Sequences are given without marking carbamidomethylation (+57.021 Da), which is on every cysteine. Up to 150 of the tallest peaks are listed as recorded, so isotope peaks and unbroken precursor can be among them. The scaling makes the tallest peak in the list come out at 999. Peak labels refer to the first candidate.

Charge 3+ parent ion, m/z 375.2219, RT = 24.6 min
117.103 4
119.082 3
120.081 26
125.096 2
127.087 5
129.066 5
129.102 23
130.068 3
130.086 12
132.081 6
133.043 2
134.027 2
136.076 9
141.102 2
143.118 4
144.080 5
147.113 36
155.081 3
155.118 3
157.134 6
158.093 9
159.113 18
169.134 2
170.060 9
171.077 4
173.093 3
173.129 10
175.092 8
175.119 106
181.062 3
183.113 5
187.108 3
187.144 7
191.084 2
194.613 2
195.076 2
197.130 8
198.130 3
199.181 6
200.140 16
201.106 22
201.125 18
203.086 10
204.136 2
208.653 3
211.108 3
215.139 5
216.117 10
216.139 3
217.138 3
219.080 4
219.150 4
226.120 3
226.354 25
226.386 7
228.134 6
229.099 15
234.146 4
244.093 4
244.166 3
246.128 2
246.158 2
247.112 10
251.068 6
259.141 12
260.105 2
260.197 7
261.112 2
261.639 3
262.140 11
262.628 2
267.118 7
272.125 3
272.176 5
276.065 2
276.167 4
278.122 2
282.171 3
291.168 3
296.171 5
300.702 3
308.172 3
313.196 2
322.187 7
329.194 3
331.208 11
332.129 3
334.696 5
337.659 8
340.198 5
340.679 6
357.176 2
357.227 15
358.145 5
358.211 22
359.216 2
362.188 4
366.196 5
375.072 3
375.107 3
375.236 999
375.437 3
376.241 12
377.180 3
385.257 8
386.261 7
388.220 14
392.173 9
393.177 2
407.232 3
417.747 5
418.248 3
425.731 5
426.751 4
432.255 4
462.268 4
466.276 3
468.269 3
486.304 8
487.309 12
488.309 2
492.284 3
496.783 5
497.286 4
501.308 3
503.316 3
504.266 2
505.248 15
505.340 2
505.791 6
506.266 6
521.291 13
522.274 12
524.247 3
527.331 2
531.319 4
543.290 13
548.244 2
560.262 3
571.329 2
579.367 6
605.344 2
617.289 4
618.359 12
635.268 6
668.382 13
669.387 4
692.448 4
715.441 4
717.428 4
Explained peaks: 147.113: y1; 234.146: y2; 291.168: y3; 388.220: y4; 194.613: y4^2; 501.308: y5; 715.441: y7; 426.751: y8^2; 462.268: y9^2; 505.791: y10^2; 201.125: b2; 129.102: y1-18; 130.086: y1-17; 216.139: y2-18; 417.747: y8-18^2; 496.783: y10-18^2; 183.113: b2-18; 605.344: b6-18; 173.129: a2; 244.166: a3; 418.248: y8-18^2 M+1; 497.286: y10-18^2 M+1
Peptide candidates: {"LSAHTILPGSK": "90%"}
Mods: none
Chemical formula: C50H86N14O15
Theoretical neutral mass: 1122.6397 Da
Intensity explained: 8%
Protein match: Ankyrin repeat domain-containing protein 11 (ANKRD11, Q6UB99)
Residues: 428-438
Protein's organism: Homo sapiens
Measured neutral mass: 1122.644 Da
Stretches of unproven order: T5-I6

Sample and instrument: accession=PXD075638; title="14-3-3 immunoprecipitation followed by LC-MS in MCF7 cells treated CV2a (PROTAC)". Organism of origin: Homo sapiens. The proteins were cleaved with trypsin. Spectra were acquired by HCD fragmentation; the instrument was Orbitrap Exploris 480.